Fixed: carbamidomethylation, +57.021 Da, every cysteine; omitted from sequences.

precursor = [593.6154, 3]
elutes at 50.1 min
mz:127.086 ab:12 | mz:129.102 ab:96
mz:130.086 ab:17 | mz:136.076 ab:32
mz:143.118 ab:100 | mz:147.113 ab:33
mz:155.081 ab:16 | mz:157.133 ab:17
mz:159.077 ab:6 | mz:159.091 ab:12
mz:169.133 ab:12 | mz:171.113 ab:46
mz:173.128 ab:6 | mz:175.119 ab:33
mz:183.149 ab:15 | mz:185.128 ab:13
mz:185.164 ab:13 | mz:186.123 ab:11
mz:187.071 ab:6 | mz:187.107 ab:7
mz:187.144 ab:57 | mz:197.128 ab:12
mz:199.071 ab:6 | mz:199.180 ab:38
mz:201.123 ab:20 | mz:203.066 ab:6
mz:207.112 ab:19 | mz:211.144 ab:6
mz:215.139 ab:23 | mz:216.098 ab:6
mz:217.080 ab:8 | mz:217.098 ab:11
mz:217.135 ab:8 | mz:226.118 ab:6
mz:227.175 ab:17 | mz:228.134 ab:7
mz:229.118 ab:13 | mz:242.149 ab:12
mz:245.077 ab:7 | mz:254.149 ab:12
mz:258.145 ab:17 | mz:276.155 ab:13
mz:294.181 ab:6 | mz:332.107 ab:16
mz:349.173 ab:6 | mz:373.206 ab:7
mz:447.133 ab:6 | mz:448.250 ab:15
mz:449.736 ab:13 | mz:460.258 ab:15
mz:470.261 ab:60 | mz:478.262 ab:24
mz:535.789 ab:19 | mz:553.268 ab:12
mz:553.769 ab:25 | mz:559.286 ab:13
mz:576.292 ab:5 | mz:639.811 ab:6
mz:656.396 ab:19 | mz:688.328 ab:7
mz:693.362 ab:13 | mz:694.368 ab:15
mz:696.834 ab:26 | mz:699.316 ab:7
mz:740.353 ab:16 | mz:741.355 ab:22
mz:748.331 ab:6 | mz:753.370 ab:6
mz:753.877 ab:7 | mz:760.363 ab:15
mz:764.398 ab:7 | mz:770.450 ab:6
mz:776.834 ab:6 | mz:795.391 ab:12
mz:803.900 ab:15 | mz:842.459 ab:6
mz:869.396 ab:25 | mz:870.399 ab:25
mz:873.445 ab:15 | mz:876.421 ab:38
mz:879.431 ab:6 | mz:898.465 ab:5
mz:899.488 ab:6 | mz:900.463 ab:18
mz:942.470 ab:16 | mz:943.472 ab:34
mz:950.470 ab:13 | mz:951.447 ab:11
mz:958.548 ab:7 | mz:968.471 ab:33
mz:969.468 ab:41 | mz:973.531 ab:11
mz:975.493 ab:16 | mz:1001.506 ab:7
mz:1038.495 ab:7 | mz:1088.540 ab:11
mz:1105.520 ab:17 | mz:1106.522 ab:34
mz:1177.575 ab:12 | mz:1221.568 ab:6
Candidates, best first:
1. ILDSEDMVTMRPDEK (0.99)
Modified residues: none | Calculated monoisotopic mass: 1777.8226 Da | Precursor error: +1.0 ppm | Bond coverage: 7 of 14 | From protein: Calmodulin (PANT1444_LOCUS21147, A0A7S0I5E3) | Position in protein: 220-234 | Species: Phaeocystis antarctica | Measured neutral mass: 1777.824 Da | Order taken from the database: D3-E5, T9-D13
Marked peaks: y(1) (147.113), y(2) (276.155), y(7) (876.421), y(8) (975.493), y(9) (1106.522), y(9)^2+ (553.769), y(10) (1221.568), y(13)^2+ (776.834), b(2) (227.175), y(1)-H2O (129.102), y(1)-NH3 (130.086), y(2)-H2O (258.145), a(2) (199.180)
Probable second peptide in the scan: GITINTAHVEYETATR (3+), giving b(2) (171.113), y(1) (175.119), y(4) (448.250), y(6) (740.353), y(7) (869.396), y(8) (968.471), y(9) (1105.520)

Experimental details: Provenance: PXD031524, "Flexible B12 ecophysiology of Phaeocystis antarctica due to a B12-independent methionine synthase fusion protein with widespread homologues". In terms of species, the sample is from Phaeocystis antarctica. Protein cleavage by trypsin. The experiment used Q Exactive as its mass spectrometer.